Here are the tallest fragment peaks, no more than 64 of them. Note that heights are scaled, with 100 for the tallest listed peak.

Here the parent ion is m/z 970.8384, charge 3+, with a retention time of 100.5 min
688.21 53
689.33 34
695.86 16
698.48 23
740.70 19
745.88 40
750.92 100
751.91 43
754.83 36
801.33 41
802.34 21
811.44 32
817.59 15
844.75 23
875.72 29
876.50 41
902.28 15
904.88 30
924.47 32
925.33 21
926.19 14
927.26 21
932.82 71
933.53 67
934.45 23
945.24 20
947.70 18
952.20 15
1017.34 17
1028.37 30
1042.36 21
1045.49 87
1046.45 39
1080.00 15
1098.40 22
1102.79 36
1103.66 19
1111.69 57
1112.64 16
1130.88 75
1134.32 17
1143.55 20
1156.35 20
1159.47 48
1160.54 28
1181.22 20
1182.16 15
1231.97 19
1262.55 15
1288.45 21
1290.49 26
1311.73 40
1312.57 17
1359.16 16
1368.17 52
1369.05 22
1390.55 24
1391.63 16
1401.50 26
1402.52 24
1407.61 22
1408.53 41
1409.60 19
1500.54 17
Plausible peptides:
1. LGDPAEYAHLVQTIIENPFLN(deam)GEVIR selected as M+1, probability 90%
PTMs: deamidation on N21
Molecular formula: C132H205N33O41
Calculated monoisotopic mass: 2908.4971 Da
Intensity explained: 41%
Cleavages seen: 9 of 25
Fragment assignments: 688.21 y6, 698.48 b13(2+) or y18(3+), 745.88 b14-18(2+), 754.83 b14(2+), 801.33 y7, 802.34 y7 13C, 811.44 b15(2+), 875.72 b16(2+) or y23(3+), 932.82 b17(2+) or y25(3+), 1045.49 y9, 1046.45 y9 13C, 1111.69 b20(2+), 1159.47 y10, 1160.54 y10 13C, 1262.55 b23(2+), 1288.45 y11, 1311.73 b24(2+), 1359.16 b25-18(2+), 1368.17 b25(2+), 1401.50 y12, 1402.52 y12 13C

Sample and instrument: Peptides were generated by digestion with trypsin. The experiment used CID for fragmentation. Expect fragment mass errors of up to 0.5 m/z.